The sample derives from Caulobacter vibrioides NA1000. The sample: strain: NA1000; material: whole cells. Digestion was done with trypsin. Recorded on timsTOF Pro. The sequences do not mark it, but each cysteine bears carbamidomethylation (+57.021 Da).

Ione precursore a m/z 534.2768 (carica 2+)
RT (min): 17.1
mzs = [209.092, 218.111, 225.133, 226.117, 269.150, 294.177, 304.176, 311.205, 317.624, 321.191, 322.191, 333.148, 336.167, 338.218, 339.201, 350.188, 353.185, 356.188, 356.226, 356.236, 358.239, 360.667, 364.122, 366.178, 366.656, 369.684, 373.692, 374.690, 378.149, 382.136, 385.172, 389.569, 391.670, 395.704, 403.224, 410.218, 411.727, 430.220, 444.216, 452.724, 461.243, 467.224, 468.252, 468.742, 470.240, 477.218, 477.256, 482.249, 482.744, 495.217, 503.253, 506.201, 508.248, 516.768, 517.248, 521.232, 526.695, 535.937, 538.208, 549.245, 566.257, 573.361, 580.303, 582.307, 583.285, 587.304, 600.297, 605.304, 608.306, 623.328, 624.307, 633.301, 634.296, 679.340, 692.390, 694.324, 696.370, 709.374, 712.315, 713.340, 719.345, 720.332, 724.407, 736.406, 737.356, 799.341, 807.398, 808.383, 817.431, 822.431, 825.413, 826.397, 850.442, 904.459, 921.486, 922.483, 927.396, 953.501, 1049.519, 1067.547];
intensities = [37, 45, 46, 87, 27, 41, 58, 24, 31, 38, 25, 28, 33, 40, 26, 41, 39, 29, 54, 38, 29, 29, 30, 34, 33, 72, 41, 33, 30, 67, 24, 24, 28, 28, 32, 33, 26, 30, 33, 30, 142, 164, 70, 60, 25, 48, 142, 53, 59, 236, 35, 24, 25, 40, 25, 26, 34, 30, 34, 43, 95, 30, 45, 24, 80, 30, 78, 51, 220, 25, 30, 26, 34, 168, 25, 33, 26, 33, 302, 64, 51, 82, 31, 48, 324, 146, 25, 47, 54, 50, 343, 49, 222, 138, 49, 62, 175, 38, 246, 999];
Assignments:
218.111	y2
468.252	y4
583.285	y5
712.315	y6
825.413	y7
953.501	y8
477.256	y8^2+
356.226	b3
600.297	b5
737.356	b6
850.442	b7
921.486	b8
461.243	b8^2+
566.257	y5-NH3
694.324	y6-H2O
807.398	y7-H2O
808.383	y7-NH3
468.742	y8-NH3^2+
225.133	b2-H2O
226.117	b2-NH3
338.218	b3-H2O
339.201	b3-NH3
719.345	b6-H2O
720.332	b6-NH3
360.667	b6-NH3^2+
904.459	b8-NH3
452.724	b8-NH3^2+
1067.547	precursor
364.122	int. EDH-H2O
366.178	int. DHL
382.136	int. EDH
495.217	int. IEDH
ID: NKIEDHLAQ
Estimated confidence: 0.99
Mods: none | Molecular formula: C45H74N14O16 | Calculated mass: 1066.5407 Da | Error: -1.6 ppm | Intensity explained: 55% | Observed mass: 1066.539 Da | Cleavage: one end was not made by the enzyme